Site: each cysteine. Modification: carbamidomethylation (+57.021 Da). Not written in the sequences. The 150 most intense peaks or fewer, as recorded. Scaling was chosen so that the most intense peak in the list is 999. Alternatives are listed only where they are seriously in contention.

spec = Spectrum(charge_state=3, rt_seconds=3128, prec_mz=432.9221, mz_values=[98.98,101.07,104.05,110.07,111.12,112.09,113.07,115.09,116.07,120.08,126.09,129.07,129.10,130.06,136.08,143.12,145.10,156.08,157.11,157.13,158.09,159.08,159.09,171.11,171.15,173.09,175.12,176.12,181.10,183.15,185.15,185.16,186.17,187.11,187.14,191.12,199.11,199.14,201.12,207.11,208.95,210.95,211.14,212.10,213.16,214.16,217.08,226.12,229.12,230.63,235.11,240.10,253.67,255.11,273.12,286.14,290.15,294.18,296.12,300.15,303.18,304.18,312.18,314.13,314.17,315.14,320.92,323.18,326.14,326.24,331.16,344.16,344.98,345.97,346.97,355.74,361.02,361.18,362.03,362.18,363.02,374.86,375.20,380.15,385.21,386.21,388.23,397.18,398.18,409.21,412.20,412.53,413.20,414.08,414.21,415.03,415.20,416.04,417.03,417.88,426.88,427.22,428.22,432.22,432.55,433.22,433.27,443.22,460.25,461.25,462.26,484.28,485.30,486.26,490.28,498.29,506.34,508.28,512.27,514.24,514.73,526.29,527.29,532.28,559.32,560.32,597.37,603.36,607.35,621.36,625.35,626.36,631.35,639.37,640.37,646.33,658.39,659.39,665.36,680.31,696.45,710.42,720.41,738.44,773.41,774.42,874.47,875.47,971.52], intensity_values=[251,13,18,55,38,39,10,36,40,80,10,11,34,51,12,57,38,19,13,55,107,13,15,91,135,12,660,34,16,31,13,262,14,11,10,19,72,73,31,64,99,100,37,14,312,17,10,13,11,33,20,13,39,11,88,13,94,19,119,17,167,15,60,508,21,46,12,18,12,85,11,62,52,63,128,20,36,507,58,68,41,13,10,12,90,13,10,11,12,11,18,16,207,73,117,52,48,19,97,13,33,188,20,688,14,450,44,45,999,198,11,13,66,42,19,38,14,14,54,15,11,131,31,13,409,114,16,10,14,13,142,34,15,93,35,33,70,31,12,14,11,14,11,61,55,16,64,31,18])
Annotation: 175.12 is y_1 +R | 290.15 is y_2 +D | 361.18 is y_3 +A | 181.10 is y_3^2 | 460.25 is y_4 +V | 230.63 is y_4^2 | 559.32 is y_5 +V | 658.39 is y_6 +V | 773.41 is y_7 +D | 874.47 is y_8 +T | 971.52 is y_9 +P | 486.26 is y_9^2 | 213.16 is b_2 +IV | 326.24 is b_3 +L | 639.37 is b_6 +PTD | 738.44 is b_7 +V | 157.11 is y_1-H2O | 158.09 is y_1-NH3 | 273.12 is y_2-NH3 | 344.16 is y_3-NH3 | 443.22 is y_4-NH3 | 506.34 is b_5-H2O | 621.36 is b_6-H2O | 185.16 is a_2 | 143.12 is internal VA-CO | 171.11 is internal VA | 171.15 is internal VV-CO | 183.15 is internal LP-CO | 199.11 is internal PT | 199.14 is internal VV | 211.14 is internal LP | 217.08 is internal TD | 286.14 is internal VAD | 296.12 is internal PTD-H2O | 314.13 is internal PTD | 314.17 is internal DVV | 385.21 is internal VVAD | 413.20 is internal PTDV | 427.22 is internal LPTD | 512.27 is internal PTDVV | 112.09 is imm. R-NH3 | 176.12 is y_1 M+1 | 186.17 is a_2 M+1 | 214.16 is b_2 M+1 | 315.14 is internal PTD M+1 | 362.18 is y_3 M+1 | 386.21 is internal VVAD M+1 | 414.21 is internal PTDV M+1 | 428.22 is internal LPTD M+1 | 461.25 is y_4 M+1 | 462.26 is y_4 M+2 | 560.32 is y_5 M+1 | 640.37 is b_6 M+1 | 659.39 is y_6 M+1 | 774.42 is y_7 M+1 | 875.47 is y_8 M+1
Top hit: IVLPTDVVVADR (0.99)
Mods: none
Formula: C58H101N15O18
Theoretical neutral mass: 1295.7449 Da
Mass error: -0.3 ppm
Intensity explained: 61%
Cleavages seen: 10 of 11
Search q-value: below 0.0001
Order taken from the database: I1-V2

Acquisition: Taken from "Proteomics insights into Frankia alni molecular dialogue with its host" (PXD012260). Species sampled: Frankia alni ACN14a. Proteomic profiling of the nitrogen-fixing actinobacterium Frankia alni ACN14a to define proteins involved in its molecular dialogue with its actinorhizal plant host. Recorded for this sample: strain: ACN14a. Enzyme used for proteolysis: trypsin. Instrument used: Q Exactive.